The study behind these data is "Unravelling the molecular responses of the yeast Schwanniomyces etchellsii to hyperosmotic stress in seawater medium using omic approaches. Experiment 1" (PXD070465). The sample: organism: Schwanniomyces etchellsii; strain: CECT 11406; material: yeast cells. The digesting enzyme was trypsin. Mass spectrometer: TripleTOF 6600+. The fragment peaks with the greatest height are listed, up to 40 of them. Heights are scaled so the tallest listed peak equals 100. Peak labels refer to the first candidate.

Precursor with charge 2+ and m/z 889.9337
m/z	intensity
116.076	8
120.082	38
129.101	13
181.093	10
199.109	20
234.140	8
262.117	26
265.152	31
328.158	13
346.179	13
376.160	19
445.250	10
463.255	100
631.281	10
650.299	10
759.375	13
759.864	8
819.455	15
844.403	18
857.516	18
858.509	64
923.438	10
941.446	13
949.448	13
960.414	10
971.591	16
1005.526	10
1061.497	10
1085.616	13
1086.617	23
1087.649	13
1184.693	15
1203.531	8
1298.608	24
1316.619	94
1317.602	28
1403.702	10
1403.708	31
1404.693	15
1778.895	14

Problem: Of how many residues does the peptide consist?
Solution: Peptide length = 14 residues.

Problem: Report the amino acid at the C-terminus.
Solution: Valine [V].

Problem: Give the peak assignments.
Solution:
265.152: y2+
463.255: y4+
819.455: y7+
1005.526: y8+
1403.702: y11+
759.375: y12++
262.117: b2+
376.160: b3+
960.414: b7+
1203.531: b9+
1316.619: b10+
445.250: y4-H2O+
1298.608: b10-H2O+
650.299: b10-NH3++
199.109: PT internal
346.179: PTF internal
120.082: immonium F

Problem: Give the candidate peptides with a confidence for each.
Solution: FNNPWDWDKIPTFV 99%

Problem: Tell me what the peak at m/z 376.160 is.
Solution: m/z 376.160 is due to b3+, that is, the first 3 residues (FNN), charge 1+.

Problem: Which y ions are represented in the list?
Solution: y2, y4, y7, y8, y11 and y12.